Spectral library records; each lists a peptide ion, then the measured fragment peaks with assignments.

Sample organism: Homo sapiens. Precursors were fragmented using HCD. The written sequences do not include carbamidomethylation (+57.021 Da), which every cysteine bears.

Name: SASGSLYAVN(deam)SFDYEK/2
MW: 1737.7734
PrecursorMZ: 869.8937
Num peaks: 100
129.103 32 y1-H2O
130.087 26 y1-NH3
131.082 93 a2
136.076 77 imm(Y)
145.061 28 int(SG)
147.113 55 y1
159.077 145 b2
201.088 22
201.124 26 int(SL)
214.083 75 int(SGS-H2O)
227.140 23
228.098 41 b3-H2O
232.093 93 int(SGS)
235.108 42 int(YA)
240.135 51
246.109 48 b3
249.161 22
258.111 23
258.145 86 y2-H2O
267.110 22
276.156 84 y2
285.120 132 b4-H2O
293.115 22 int(YE)
299.171 37
303.130 54 b4
317.182 24
323.173 30
327.131 30
327.168 107
336.130 34
337.114 55
341.183 31
344.156 35
345.178 46 int(SGSL)
348.194 23 int(LYA)
350.136 47 int(N(deam)SF)
353.183 27
354.142 248
371.193 43
372.152 195 b5-H2O
390.163 83 b5
396.190 31
398.208 30
416.216 24
417.217 39
421.217 26
422.207 26
435.224 28 int(SLYA)
439.222 226 y3
440.219 99
447.152 30
449.215 69
450.203 29
457.243 60
458.230 42
465.162 70 int(N(deam)SFD)
467.226 269
475.251 81 a6
485.237 216 b6-H2O
490.240 44
503.247 100 b6
508.249 33
534.259 22
543.256 24
554.248 135 y4
561.269 74
564.227 28
579.280 41
603.281 28
612.278 23
620.306 26
621.294 22
628.226 48
630.291 64
638.319 28 a7
648.301 120 b7-H2O
666.314 54 b7
683.309 28 y5-H2O
701.319 164 y5
708.303 25
719.338 100 b8-H2O
737.350 59 b8
757.268 43
788.348 454 y6
798.334 34
818.407 38 b9-H2O
836.418 24 b9
857.355 23
885.368 49 y7-H2O
886.355 63 y7-NH3
903.375 999 y7
984.429 49 y8-H2O
1002.443 544 y8
1055.476 30 y9-H2O
1073.480 658 y9
1218.541 27 y10-H2O
1236.545 610 y10
1349.632 121 y11
1436.669 55 y12
1493.683 35 y13
Chance of being right: 0.99

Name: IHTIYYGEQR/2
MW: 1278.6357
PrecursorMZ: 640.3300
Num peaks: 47
110.072 174 imm(H)
166.049 11
166.062 304
175.120 49 y1
178.135 35
185.130 22
207.025 19
223.157 113 a2
228.136 11
234.125 213
239.116 99 int(HT)
251.152 795 b2
255.021 31
284.010 22
286.152 13 y2-NH3
290.163 58
295.013 12
303.180 143 y2
308.173 33
313.026 12
316.179 29
334.190 128 b3-H2O
352.200 172 b3
407.027 24
419.281 11
447.274 30 b4-H2O
454.976 31
470.024 29
472.222 12 y4-NH3
489.246 85 y4
496.992 12
574.782 350 y9-H2O²⁺
583.788 191 y9²⁺
622.817 28
631.325 231 p-H2O²⁺
632.319 12
635.289 11 y5-NH3
652.310 125 y5
798.345 29 y6-NH3
815.375 325 y6
868.468 97
928.458 349 y7
959.464 12 b8-H2O
985.479 29
1011.496 185 y8-H2O
1029.507 999 y8
1039.484 54
Chance of being right: 0.99